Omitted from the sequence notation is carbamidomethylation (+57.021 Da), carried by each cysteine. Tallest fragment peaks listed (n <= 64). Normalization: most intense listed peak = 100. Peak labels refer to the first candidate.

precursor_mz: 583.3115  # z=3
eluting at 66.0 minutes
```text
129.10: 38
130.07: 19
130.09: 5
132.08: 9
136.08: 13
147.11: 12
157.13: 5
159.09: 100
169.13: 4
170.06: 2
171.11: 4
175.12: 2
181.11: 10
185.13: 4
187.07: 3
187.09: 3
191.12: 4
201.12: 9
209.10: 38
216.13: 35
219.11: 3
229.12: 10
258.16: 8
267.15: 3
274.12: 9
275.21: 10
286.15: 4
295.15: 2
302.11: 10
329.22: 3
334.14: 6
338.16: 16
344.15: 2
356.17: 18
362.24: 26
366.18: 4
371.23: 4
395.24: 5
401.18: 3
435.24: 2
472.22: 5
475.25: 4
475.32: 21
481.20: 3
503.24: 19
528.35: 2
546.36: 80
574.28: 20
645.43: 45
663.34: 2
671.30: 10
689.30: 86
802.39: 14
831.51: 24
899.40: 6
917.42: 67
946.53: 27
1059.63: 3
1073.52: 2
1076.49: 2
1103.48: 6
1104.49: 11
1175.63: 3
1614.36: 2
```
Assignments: y1-H2O = 129.10, y1-NH3 = 130.09, y1 = 147.11, internal AL-CO = 157.13, W immonium = 159.09, internal VA = 171.11, a2 = 181.11, internal AL = 185.13, internal AD = 187.07, internal AF-CO = 191.12, internal LS = 201.12, b2 = 209.10, internal SK = 216.13, internal AF = 219.11, internal DI = 229.12, internal WV-CO = 258.16, internal FF-CO = 267.15, internal DW-CO = 274.12, y2 = 275.21, internal WV = 286.15, internal FF = 295.15, internal DW = 302.11, internal LSK = 329.22, internal FAD = 334.14, b3-H2O = 338.16, internal DID = 344.15, b3 = 356.17, y3 = 362.24, internal AFF = 366.18, internal VALS = 371.23, internal DWV = 401.18, a4 = 475.25, y4 = 475.32, b4 = 503.24, y5-H2O = 528.35, y5 = 546.36, b5 = 574.28, y6 = 645.43, b6-H2O = 671.30, b6 = 689.30, b7 = 802.39, y7 = 831.51, b8-H2O = 899.40, b8 = 917.42, y8 = 946.53, y9 = 1059.63
Possible identities:
  HAFFADIDWVALSKK [99%]
Mods: none | Theoretical neutral mass: 1746.9093 Da | Error: +1.9 ppm | Explained intensity: 90% | Protein: non-specific serine/threonine protein kinase (SMACR_02921, A0A8S8ZXD3) | Neutral mass: 1746.913 Da

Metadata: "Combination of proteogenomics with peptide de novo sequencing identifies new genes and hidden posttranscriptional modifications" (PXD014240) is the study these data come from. This sample is of Sordaria macrospora origin. Proteogenomics study refining the genome annotation of the model fungus Sordaria macrospora by combining database searches, six-frame translation and de novo peptide sequencing. Wild-type mycelium was grown in different media (BMM, CM, SWG) and for different times (2 to 7 days) to cover developmental and physiological states, including detection of A-to-I RNA editing events. Conditions of this sample: strain: R19027 (wild type); genotype: wild type; genome: PRJNA391581; material: mycelium; time: 7 days; medium: BMM liquid medium; method: trypsin digestion, pH 8. Protease: trypsin.